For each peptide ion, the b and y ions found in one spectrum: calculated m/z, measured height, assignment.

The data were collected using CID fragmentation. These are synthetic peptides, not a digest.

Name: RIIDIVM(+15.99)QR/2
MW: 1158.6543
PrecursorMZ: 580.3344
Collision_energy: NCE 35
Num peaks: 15
175.119 30 y1
270.192 10 b2
303.178 30 y2
355.732 30 b6++
383.277 40 b3
450.213 10 y3
498.303 999 b4
611.388 70 b5
662.365 559 y5
710.456 160 b6
777.392 40 y6
857.491 60 b7
890.476 30 y7
985.550 40 b8
1003.560 60 y8

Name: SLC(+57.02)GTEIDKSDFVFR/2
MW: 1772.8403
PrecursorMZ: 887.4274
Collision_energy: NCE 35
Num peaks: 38
322.187 70 y2
361.154 30 b3
418.175 10 b4
421.256 40 y3
449.743 20 y7++
502.740 30 b9++
507.256 20 y8++
519.223 30 b5
546.255 10 b10++
563.798 30 y9++
568.324 829 y4
603.769 60 b11++
628.320 70 y10++
648.266 70 b6
677.303 40 b12++
678.843 90 y11++
683.351 250 y5
707.354 180 y12++
726.837 40 b13++
761.350 70 b7
770.383 539 y6
787.369 999 y13++
800.372 50 b14++
843.911 260 y14++
876.377 100 b8
898.478 589 y7
1004.472 50 b9
1013.505 699 y8
1091.504 170 b10
1126.589 460 y9
1206.531 480 b11
1255.632 280 y10
1353.599 40 b12
1356.679 110 y11
1413.701 260 y12
1452.667 60 b13
1573.732 60 y13
1599.736 40 b14

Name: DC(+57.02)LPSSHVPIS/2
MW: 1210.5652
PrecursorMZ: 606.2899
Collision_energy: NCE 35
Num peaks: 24
276.065 110 b2
276.661 10 y5++
316.187 90 y3
389.149 110 b3
399.166 20 b7++
412.219 20 y8++
415.255 20 y4
448.700 30 b8++
468.761 20 y9++
486.202 20 b4
497.227 350 b9++
548.776 160 y10++
552.314 210 y5
553.769 999 b10++
573.234 60 b5
639.346 10 y6
660.266 20 b6
726.378 30 y7
797.325 40 b7
823.431 470 y8
896.393 190 b8
936.515 90 y9
993.446 20 b9
1106.530 20 b10

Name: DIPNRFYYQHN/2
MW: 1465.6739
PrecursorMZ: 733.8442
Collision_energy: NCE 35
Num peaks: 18
270.120 150 y2
398.178 50 y3
561.242 120 y4
571.262 20 y8++
596.315 120 b5
599.288 30 b9++
619.789 859 y9++
667.817 629 b10++
676.331 999 y10++
724.305 150 y5
743.383 40 b6
871.373 50 y6
906.447 240 b7
1027.474 20 y7
1069.510 240 b8
1141.517 20 y8
1197.569 659 b9
1238.570 120 y9

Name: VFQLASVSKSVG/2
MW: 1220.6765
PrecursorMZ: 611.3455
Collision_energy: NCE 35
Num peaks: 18
375.203 64 b3
390.235 129 y4
477.267 161 y5
480.779 97 b9++
488.287 97 b4
524.295 322 b10++
559.324 419 b5
561.811 64 y11++
573.830 999 b11++
576.335 129 y6
646.356 64 b6
663.367 161 y7
734.404 129 y8
745.424 64 b7
832.456 161 b8
847.488 64 y9
960.551 161 b9
1047.583 644 b10

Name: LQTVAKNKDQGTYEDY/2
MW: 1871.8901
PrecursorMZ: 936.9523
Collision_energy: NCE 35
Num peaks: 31
297.108 10 y2
343.198 30 b3
442.266 20 b4
513.303 30 b5
589.214 40 y4
641.398 30 b6
642.849 30 b12++
690.262 20 y5
716.323 30 y12++
724.381 50 b13++
747.283 30 y6
755.441 60 b7
765.857 40 y13++
788.902 100 b14++
816.381 170 y14++
846.415 999 b15++
875.342 180 y7
880.410 20 y15++
883.536 100 b8
990.369 40 y8
998.563 300 b9
1118.464 80 y9
1126.621 160 b10
1183.643 60 b11
1232.507 200 y10
1284.691 110 b12
1360.602 120 y11
1431.639 160 y12
1447.754 30 b13
1530.707 40 y13
1631.755 60 y14

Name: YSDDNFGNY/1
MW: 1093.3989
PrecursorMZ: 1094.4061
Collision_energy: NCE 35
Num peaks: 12
353.146 10 y3
366.130 20 b3
481.157 90 b4
500.214 120 y4
595.199 230 b5
614.257 180 y5
729.284 80 y6
742.268 679 b6
799.289 200 b7
844.311 150 y7
913.332 999 b8
931.343 130 y8